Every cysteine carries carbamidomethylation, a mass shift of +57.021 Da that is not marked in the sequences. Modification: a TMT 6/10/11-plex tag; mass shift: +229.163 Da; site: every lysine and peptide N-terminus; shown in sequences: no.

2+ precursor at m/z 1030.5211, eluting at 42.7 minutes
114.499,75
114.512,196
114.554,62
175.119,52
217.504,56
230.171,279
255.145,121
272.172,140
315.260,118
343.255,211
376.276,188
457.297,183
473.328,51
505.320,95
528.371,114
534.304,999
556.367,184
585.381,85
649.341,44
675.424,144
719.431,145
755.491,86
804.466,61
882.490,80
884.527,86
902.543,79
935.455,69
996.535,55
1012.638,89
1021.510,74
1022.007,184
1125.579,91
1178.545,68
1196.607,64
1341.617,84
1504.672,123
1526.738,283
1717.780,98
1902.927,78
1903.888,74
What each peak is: 175.119 is y1, 272.172 is y2, 534.304 is y4, 935.455 is y9, 1178.545 is y11, 1341.617 is y12, 1504.672 is y13, 1717.780 is y15, 343.255 is b1, 457.297 is b2, 556.367 is b3, 719.431 is b4, 882.490 is b5, 996.535 is b6, 1125.579 is b7, 1196.607 is b8, 1526.738 is b12, 255.145 is y2-NH3, 315.260 is a1, 528.371 is a3, 1021.510 is precursor-H2O(2+), 1022.007 is precursor-NH3(2+), 230.171 is tag ion
Top candidate: INVYYNEATGGN[Deamidated]YVPR 99%
Modified residues: deamidation on N12 | Molecular formula: C90[13C]4H139N22[15N]O29 | Error: +3.1 ppm | Intensity explained: 71% | Protein match: Tubulin beta chain (Tubb4a, A6KQR9) | Residues: 47-62 | Species: Rattus norvegicus | Precursor neutral mass: 2059.028 Da

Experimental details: Taxonomy: Rattus norvegicus. Conditions of this sample: material: adenohypophysis; multiplexed conditions: negative control and GnRH (gonadorelin) treated. The digestion used trypsin. Note that the data were acquired on Q Exactive HF with HCD fragmentation.